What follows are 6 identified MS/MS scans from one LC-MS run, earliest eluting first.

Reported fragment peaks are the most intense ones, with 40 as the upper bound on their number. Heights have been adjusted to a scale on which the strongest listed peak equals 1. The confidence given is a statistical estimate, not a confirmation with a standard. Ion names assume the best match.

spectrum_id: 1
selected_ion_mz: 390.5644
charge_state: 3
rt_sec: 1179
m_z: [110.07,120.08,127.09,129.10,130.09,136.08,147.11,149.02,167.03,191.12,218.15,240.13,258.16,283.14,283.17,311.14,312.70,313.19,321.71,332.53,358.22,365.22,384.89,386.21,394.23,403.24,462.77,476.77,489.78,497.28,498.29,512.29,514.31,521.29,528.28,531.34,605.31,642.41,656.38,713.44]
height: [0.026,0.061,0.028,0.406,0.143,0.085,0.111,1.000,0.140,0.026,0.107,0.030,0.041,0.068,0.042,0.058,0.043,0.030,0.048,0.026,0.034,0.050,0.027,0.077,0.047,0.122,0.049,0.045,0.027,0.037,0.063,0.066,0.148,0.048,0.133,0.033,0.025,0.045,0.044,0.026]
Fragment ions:
mz,ion
147.11,y1
218.15,y2
365.22,y3
528.28,y4
656.38,y5
258.16,b2
386.21,b3
514.31,b4
642.41,b5
321.71,b5^2+
403.24,b6^2+
476.77,b7^2+
512.29,b8^2+
129.10,y1-18
130.09,y1-17
498.29,y8-18^2+
497.28,b4-17
312.70,b5-18^2+
313.19,b5-17^2+
394.23,b6-18^2+
358.22,a3
384.89,parent-17^3+
283.14,internal-YF-28
311.14,internal-YF
120.08,imm. F
136.08,imm. Y
Hits:
1) RTQKKYFAK, very strong, 99%
Modified residues: none | Bond coverage: 7 of 8 | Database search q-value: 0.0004 | Organism: Homo sapiens | Stretches of unproven order: R1-T2

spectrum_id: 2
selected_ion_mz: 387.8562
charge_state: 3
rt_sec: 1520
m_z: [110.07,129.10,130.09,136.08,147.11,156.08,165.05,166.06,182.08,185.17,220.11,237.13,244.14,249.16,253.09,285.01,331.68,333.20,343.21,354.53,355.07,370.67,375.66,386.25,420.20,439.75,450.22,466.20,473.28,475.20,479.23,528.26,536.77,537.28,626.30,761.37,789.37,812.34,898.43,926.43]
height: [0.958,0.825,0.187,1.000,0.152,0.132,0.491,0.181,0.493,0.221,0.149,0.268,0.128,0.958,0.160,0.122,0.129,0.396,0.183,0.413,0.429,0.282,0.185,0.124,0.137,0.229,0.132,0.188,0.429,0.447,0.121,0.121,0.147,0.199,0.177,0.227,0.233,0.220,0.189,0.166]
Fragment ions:
mz,ion
182.08,y1
812.34,y7
475.20,y8^2+
466.20,y8-18^2+
185.17,a2
110.07,imm. H
136.08,imm. Y
Hits:
1) IVHDNKDGTY, strong, 90%
Modified residues: none | Bond coverage: 3 of 9 | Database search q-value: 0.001 | Organism: Homo sapiens | Stretches of unproven order: I1-V2, D4-T9

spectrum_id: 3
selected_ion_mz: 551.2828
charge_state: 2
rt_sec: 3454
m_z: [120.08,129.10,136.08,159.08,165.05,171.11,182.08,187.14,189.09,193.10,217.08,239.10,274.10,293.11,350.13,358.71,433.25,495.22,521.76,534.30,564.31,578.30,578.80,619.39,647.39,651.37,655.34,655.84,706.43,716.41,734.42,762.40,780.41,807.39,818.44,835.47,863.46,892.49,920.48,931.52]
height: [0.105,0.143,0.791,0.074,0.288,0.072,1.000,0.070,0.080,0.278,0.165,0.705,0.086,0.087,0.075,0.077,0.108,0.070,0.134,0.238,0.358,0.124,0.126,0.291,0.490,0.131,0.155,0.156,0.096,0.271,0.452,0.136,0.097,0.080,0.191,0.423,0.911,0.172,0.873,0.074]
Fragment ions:
mz,ion
182.08,y1
239.10,y2
433.25,b3
534.30,b4
647.39,b5
734.42,b6
863.46,b7
920.48,b8
350.13,y3-18
716.41,b6-18
358.71,b6-18^2+
619.39,a5
706.43,a6
835.47,a7
892.49,a8
189.09,internal-SE-28
217.08,internal-SE
274.10,internal-SEG
136.08,imm. Y
Hits:
1) RLYTISEGY, very strong, 99%
Modified residues: none | Bond coverage: 6 of 8 | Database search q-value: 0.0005 | Organism: Homo sapiens | Stretches of unproven order: R1-Y3

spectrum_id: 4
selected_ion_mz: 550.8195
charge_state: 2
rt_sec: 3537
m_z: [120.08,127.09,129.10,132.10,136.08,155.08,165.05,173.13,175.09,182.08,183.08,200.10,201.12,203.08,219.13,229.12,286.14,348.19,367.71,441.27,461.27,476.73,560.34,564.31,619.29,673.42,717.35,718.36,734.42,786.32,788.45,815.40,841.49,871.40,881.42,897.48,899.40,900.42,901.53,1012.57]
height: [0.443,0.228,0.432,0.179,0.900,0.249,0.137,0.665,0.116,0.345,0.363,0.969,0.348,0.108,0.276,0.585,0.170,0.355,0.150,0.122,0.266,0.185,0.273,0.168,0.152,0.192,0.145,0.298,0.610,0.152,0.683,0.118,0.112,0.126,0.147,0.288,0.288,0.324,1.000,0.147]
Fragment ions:
mz,ion
348.19,y3
461.27,y4
560.34,y5
673.42,y6
788.45,y7
901.53,y8
200.10,b2
129.10,y1-18
1012.57,y9-17
183.08,b2-17
441.27,internal-IDIV
Hits:
1) AQIDIVISNK, very strong, 99%
Modified residues: none | Bond coverage: 6 of 9 | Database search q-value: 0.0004 | Organism: Homo sapiens | Stretches of unproven order: A1-Q2, S8-K10

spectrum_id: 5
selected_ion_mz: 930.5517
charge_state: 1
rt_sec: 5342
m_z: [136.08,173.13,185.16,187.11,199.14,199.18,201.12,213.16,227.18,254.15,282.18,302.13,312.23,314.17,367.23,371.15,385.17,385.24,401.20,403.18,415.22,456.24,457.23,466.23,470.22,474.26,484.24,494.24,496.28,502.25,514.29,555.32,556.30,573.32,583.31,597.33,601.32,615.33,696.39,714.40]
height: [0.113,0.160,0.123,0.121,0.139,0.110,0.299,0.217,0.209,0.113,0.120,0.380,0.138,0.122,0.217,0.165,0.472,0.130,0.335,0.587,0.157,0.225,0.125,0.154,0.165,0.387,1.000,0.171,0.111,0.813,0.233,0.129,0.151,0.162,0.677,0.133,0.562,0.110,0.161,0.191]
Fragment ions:
mz,ion
201.12,b2
403.18,b4
502.25,b5
601.32,b6
714.40,b7
199.14,y2-18
312.23,y3-18
385.17,b4-18
484.24,b5-18
583.31,b6-18
696.39,b7-18
173.13,a2
474.26,a5
573.32,a6
185.16,internal-VI-28
213.16,internal-VI
302.13,internal-SDV
314.17,internal-DVV
401.20,internal-SDVV
415.22,internal-LSDV
Hits:
1) SLSDVVIVV, very strong, 99%
Modified residues: none | Bond coverage: 5 of 8 | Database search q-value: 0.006 | Organism: Homo sapiens | Stretches of unproven order: S1-L2, S3-D4

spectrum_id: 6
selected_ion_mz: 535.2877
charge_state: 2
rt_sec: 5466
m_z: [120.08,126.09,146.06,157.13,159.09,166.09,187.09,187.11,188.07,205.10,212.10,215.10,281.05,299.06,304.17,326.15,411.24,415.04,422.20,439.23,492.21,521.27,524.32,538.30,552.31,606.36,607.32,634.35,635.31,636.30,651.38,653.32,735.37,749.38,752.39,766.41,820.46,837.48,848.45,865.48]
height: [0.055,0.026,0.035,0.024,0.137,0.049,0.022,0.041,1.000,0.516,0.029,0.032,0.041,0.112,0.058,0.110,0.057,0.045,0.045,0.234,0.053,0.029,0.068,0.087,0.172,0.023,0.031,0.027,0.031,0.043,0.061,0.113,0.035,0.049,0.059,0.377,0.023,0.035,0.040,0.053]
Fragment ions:
mz,ion
205.10,y1
304.17,y2
439.23,b4
552.31,b5
651.38,b6
766.41,b7
865.48,b8
187.09,y1-18
422.20,b4-17
634.35,b6-17
749.38,b7-17
848.45,b8-17
411.24,a4
524.32,a5
837.48,a8
187.11,internal-VD-28
212.10,internal-PN
215.10,internal-VD
326.15,internal-PNN
538.30,internal-PNNIV
653.32,internal-PNNIVD
159.09,imm. W
Hits:
1) LPNNIVDVW, very strong, 99%
Modified residues: none | Bond coverage: 5 of 8 | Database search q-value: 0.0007 | Organism: Homo sapiens | Stretches of unproven order: L1-N4

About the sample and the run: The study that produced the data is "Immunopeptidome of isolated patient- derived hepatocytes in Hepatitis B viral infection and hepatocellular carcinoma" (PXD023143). This sample is of Homo sapiens origin. The study maps HLA class I peptides presented by primary hepatocytes isolated from liver tissue of patients with HBV infection and/or hepatocellular carcinoma, to find HBV-derived and tumour-associated antigen peptides for immunotherapy. Hepatocytes from tumour-free and tumour tissues were isolated without perfusion, HLA-I complexes were immunoprecipitated, and the eluted peptides were identified by LC-MS/MS. Experimental condition: extract: HLA-I bound peptides (immunoprecipitation). Digestion enzyme: none used. Setup: Orbitrap Fusion Lumos, HCD.